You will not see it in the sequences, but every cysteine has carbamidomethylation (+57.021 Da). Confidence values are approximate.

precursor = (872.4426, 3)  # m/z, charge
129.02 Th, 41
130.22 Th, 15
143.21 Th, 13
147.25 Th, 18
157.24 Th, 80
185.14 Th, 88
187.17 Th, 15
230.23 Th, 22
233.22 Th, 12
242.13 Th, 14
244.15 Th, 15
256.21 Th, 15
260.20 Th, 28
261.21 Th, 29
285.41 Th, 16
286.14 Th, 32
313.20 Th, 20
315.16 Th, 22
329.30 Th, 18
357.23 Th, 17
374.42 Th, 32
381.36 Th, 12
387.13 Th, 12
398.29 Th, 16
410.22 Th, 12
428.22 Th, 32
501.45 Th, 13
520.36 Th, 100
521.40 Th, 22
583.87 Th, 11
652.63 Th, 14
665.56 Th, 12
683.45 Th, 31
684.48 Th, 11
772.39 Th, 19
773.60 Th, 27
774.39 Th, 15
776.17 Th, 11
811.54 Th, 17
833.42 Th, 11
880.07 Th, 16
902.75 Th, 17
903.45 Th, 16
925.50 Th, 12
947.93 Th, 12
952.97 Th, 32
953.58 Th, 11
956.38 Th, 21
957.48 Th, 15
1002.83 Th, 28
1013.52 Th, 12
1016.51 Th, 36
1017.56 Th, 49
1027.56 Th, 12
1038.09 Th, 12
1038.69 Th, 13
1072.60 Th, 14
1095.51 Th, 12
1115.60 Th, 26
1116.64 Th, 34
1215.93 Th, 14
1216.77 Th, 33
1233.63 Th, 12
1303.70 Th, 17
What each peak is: 147.25 y1; 260.20 y2; 520.36 y4; 683.45 y5; 811.54 y6; 925.50 y7; 1072.60 y8; 1303.70 y10; 952.97 y16++; 1002.83 y17++; 1038.09 y18++; 1095.51 y19++; 185.14 b2; 256.21 b3; 313.20 b4; 772.39 b16++; 129.02 y1-H2O; 157.24 a2; 398.29 a5; 902.75 y15++ or b18++; 521.40 y4 isotope; 684.48 y5 isotope
Plausible peptides:
* LAAGLDAVTKEAGDACFNKYPYLK [99%]
Formula: C118H183N29O36S
Error: -1.6 ppm
Explained intensity: 45%
Cleavages seen: 15 of 23
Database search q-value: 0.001
Observed mass: 2614.306 Da

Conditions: This sample is of Synechococcus sp. origin. Sample details: strain: WH7803; genotype: wild type; medium: ASW medium. Peptides were produced with trypsin as the protease. These are HCD spectra acquired on Orbitrap Fusion. Expect fragment mass errors of up to 0.5 m/z.